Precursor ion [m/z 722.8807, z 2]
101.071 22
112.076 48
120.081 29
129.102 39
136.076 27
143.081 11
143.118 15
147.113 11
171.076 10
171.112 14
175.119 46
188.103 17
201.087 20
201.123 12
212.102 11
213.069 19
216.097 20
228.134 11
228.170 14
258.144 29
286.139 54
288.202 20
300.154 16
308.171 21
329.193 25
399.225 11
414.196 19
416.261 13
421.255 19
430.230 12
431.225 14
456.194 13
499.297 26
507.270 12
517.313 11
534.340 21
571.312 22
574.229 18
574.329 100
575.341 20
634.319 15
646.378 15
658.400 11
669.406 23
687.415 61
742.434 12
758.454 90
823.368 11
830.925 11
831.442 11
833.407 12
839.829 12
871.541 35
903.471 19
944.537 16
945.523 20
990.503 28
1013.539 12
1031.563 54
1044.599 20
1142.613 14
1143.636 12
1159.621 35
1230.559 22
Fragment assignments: {"175.119": "y1 +R", "288.202": "y2 +L", "416.261": "y3 +Q", "517.313": "y4 +T", "574.329": "y5 +G", "687.415": "y6 +L", "758.454": "y7 +A", "871.541": "y8 +L", "1031.563": "y9 +C[+57.0215]", "1159.621": "y10 +Q", "286.139": "b2 +K[+27.9949]E", "414.196": "b3 +Q", "574.229": "b4 +C[+57.0215]", "499.297": "y4-H2O", "669.406": "y6-H2O", "1142.613": "y10-NH3", "571.312": "y10-H2O^2", "129.102": "a1", "258.144": "a2", "143.118": "LG-CO internal", "171.112": "LG internal", "101.071": "imm. Q"}
Top hit: K[+27.9949]EQC[+57.0215]LALGTQLR (high, 85%) / another sequence or form (very low, 15%)
Modified residues: formylation on K1 and carbamidomethylation on C4
Molecular formula: C60H105N19O20S
Calculated mass: 1443.7504 Da
Error: -2.5 ppm
Cleavages seen: 10 of 11
Measured neutral mass: 1443.747 Da
Residues the ladder does not order: K1-E2

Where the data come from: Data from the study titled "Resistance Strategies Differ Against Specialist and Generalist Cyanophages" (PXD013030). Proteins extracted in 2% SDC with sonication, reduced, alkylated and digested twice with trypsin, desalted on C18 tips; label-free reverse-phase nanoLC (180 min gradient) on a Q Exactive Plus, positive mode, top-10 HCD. Sample details: organism: Synechococcus; treatment: cyanophage infection. Proteolytic enzyme: trypsin. Tandem mass spectra were obtained by HCD.